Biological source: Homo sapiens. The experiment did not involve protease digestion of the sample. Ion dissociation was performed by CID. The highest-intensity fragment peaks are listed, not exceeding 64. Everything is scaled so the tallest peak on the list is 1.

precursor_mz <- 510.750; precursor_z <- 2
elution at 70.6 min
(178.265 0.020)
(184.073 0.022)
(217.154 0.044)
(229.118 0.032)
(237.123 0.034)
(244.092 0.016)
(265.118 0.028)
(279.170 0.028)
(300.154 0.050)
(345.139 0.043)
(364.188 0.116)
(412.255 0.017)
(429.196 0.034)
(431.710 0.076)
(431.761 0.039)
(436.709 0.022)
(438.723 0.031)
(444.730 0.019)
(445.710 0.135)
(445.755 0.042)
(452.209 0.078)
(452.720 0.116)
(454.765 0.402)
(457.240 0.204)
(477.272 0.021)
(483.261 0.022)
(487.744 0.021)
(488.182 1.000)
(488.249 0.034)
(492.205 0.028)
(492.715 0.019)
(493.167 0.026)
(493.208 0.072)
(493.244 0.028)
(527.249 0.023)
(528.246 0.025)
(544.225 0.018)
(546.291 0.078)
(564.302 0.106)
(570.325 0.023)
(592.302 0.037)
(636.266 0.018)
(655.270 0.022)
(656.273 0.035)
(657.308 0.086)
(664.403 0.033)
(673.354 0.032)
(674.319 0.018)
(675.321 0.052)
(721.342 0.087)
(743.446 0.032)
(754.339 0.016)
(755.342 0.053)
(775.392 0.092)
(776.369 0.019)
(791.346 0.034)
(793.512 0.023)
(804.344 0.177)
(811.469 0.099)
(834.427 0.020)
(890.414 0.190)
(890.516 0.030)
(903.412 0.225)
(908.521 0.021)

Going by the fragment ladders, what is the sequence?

Precursor m/z 510.750, charge 2+, neutral mass 1019.485 Da.

y ions, from the C-terminus, starting at water plus a proton (19.018):
y2 217.154: +198.136 = a gap consistent with V + V
y3 364.188: +147.034 = M(+15.99)
y4 477.272: +113.084 = L/I
y5 592.302: +115.030 = D
y6 721.342: +129.040 = E
y7 834.427: +113.085 = L/I
End of the y ladder to MH+: 186.07 = a gap that may be W, or A + D, or E + G (this step gives no order)

Start at 1.007 (a proton) and follow the b series from the N-terminus:
b(n) 300.154: +299.147 = a gap that may be L/I + W (this step gives no order)
b(n) 429.196: +129.042 = E
b(n) 544.225: +115.029 = D
b(n) 657.308: +113.083 = L/I
b(n) 804.344: +147.036 = M(+15.99)
b(n) 903.412: +99.068 = V
The gap from the last b ion to the whole peptide (MH+, less water) is 99.07, which corresponds to V

Sequence with mass gaps: [186.07]LEDLM[Oxidation]VV. Read L as L or I.

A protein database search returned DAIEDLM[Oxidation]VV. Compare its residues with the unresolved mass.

DA weighs 186.064, for the gap of 186.07.
Peptide mass: 1019.485 Da (calculated).

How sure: secure
Matched peaks: 217.154 = y2 +VV | 364.188 = y3 +M[Oxidation] | 477.272 = y4 +L | 592.302 = y5 +D | 721.342 = y6 +E | 834.427 = y7 +I | 300.154 = b3 +DAI | 429.196 = b4 +E | 544.225 = b5 +D | 657.308 = b6 +L | 804.344 = b7 +M[Oxidation] | 903.412 = b8 +V